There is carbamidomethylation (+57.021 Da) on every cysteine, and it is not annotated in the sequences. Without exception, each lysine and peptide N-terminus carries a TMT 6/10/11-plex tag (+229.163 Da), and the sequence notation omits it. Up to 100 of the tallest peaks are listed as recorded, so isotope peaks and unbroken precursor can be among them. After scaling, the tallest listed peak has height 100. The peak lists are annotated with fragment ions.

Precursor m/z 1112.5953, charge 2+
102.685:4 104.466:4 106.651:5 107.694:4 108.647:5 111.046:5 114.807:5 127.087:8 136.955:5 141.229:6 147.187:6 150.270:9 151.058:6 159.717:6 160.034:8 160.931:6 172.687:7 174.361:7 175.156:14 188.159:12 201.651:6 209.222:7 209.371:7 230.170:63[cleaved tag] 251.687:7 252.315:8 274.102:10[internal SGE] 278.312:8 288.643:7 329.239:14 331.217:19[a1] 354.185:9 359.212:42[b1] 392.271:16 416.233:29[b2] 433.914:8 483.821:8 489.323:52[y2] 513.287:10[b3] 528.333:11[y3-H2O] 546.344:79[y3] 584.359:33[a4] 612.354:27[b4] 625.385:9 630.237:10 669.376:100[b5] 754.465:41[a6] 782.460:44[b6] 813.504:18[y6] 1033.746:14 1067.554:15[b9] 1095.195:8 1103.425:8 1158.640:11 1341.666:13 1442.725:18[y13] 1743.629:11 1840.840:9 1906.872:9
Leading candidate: EGPVGIP[+15.9949]GDSGEAGPIGP[+15.9949]K (confidence 70%)
Observed mass: 2223.176 Da

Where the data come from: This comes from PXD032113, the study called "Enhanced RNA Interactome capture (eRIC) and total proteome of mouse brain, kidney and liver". The sample comes from Mus musculus. Organ cryosections UV-crosslinked (254 nm) or not, lysed, poly(A) RNPs captured on LNA2.T beads and RNase-eluted; SP3 digestion, TMT10plex labelling, high-pH fractionation; nano-LC C18 on Orbitrap Fusion Lumos, positive DDA. The digesting enzyme was trypsin. Data were collected on Orbitrap Fusion Lumos.